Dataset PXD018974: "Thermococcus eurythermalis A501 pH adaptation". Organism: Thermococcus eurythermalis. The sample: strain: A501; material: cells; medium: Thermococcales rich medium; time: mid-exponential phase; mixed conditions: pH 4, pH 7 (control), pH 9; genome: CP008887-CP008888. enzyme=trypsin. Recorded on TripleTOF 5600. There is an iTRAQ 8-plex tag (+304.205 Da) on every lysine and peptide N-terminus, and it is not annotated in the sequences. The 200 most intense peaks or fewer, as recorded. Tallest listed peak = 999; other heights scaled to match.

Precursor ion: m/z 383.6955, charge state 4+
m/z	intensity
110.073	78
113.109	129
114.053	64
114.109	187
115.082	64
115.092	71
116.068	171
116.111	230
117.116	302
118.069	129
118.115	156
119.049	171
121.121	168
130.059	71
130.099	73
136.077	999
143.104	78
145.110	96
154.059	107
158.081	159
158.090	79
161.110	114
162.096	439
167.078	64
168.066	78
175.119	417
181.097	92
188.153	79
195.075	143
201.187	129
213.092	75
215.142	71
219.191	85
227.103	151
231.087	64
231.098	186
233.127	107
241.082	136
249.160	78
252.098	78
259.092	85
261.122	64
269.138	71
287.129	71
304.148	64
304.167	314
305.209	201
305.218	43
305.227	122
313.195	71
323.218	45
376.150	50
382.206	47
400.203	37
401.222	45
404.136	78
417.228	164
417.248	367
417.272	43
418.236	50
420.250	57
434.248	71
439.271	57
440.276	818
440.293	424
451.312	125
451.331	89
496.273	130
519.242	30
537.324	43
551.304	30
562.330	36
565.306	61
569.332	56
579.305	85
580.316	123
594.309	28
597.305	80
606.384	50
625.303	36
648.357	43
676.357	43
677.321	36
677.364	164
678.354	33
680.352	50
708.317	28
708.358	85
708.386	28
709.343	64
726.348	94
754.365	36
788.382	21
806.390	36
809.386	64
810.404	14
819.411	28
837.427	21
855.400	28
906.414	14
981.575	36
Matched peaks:
mz,ion
175.119,y1
304.167,y2
417.248,y3
580.316,y4
677.364,y5
806.390,y6
434.248,b1
726.348,b3
855.400,b4
158.090,y1-NH3
287.129,y2-NH3
788.382,y6-H2O
708.358,b3-H2O
837.427,b4-H2O
136.077,immonium Y
305.209,intact tag
113.109,reporter
114.109,reporter
116.111,reporter
117.116,reporter
118.115,reporter
121.121,reporter
Peptide candidates:
* EEYEPYIER (99%)
Mods: only the fixed ones
Chemical formula: C62[13C]7H102N15[15N]O23
Theoretical neutral mass: 1530.7509 Da
Mass error: +1.3 ppm
Backbone bonds with an ion: 7 of 8
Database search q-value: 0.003
Organism: Thermococcus eurythermalis
Neutral mass: 1530.753 Da
Stretches of unproven order: E2-Y3